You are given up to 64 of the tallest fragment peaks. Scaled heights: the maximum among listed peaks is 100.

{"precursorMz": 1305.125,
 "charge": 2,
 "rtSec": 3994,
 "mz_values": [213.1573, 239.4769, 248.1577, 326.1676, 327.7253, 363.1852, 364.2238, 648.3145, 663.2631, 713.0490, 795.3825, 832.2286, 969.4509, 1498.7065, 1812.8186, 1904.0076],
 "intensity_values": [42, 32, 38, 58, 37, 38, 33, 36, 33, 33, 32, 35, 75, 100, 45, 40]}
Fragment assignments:
213.1573  b2
248.1577  y2
326.1676  internal-DPI
363.1852  y3
648.3145  y6
795.3825  y7
969.4509  y9
1498.7065  y14
1812.8186  y17
Possible identities:
#1 VLVC[+57.0215]DPIDQAGMDILSSFADVDTK | 90%
Chemical formula: C112H181N27O40S2 | Explained intensity: 66% | Bonds covered: 8 of 23 | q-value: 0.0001 | Organism: Toxoplasma gondii | Precursor neutral mass: 2608.235 Da | Residues whose order the peaks leave open: V1-L2, V3-I7, D8-A10, G11-L15, A19-V21, T23-K24

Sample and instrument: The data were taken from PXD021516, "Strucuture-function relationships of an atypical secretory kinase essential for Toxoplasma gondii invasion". Derived from Toxoplasma gondii GT1. Protein cleavage by trypsin. Instrument of acquisition: Q Exactive Plus.